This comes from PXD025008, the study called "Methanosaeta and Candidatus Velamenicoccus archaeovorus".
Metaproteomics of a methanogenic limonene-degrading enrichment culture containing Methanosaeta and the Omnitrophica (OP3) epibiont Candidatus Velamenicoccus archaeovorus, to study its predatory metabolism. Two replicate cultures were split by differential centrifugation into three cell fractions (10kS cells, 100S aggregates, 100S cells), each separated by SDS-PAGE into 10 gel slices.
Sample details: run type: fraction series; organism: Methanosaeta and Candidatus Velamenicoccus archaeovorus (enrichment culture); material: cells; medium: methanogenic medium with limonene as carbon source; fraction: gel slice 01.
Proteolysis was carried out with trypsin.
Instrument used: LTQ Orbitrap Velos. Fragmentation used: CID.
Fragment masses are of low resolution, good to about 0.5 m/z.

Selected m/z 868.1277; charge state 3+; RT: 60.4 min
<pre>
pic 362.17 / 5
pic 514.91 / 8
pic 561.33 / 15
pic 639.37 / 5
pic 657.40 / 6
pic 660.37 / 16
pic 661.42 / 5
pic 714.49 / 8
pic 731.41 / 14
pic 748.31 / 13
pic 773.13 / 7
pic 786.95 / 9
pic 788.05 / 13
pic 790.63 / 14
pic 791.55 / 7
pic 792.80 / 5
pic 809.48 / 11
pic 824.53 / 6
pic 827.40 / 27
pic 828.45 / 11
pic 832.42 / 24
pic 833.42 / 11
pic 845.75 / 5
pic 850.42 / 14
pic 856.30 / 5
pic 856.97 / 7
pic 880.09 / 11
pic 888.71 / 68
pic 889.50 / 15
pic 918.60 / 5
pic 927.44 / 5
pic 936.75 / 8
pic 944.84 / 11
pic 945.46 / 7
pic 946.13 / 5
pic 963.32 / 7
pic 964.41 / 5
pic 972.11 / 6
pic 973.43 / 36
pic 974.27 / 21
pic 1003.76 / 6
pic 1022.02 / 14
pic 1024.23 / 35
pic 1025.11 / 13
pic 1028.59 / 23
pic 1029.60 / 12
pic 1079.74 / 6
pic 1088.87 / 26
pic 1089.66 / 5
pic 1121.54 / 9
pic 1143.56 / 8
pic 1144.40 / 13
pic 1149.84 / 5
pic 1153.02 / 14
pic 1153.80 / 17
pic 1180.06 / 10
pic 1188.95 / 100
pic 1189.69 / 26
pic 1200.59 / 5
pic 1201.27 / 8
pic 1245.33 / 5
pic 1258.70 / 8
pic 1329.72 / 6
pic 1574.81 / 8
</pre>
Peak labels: y(4) at 362.17; y(11)^2+ at 514.91; y(6) at 561.33; b(6)-18 at 639.37; b(6) at 657.40; y(7) at 660.37; y(7) isotope at 661.42; y(8) at 731.41; b(15)^2+ at 788.05; y(16)^2+ at 790.63; y(24)^3+ at 792.80; b(8)-18 at 809.48; b(8) or b(16)-18^2+ at 827.40; y(9) at 832.42; y(9) isotope at 833.42; y(18)^2+ at 888.71; b(18)-18^2+ at 927.44; y(19)^2+ at 944.84; b(19)^2+ at 972.11; y(20)^2+ at 973.43; b(20)^2+ at 1022.02; y(21)^2+ at 1024.23; y(11) at 1028.59; y(11) isotope at 1029.60; y(22)-18^2+ at 1079.74; y(22)^2+ at 1088.87; b(22)^2+ at 1121.54; y(12) at 1143.56; b(23)^2+ at 1149.84; y(23)^2+ at 1153.02; y(24)-17^2+ or y(24)-18^2+ at 1180.06; y(24)^2+ at 1188.95; b(24)^2+ at 1200.59; y(25)^2+ at 1245.33; y(13) at 1258.70; y(14) at 1329.72; b(15) at 1574.81
ID: LIAEETGLPVHIADDPVTAVAQGTGK, 0.99
Modified residues: none
Formula: C114H188N30O39
Error: -1.4 ppm
Backbone bonds with an ion: 20 of 25
Precursor neutral mass: 2601.361 Da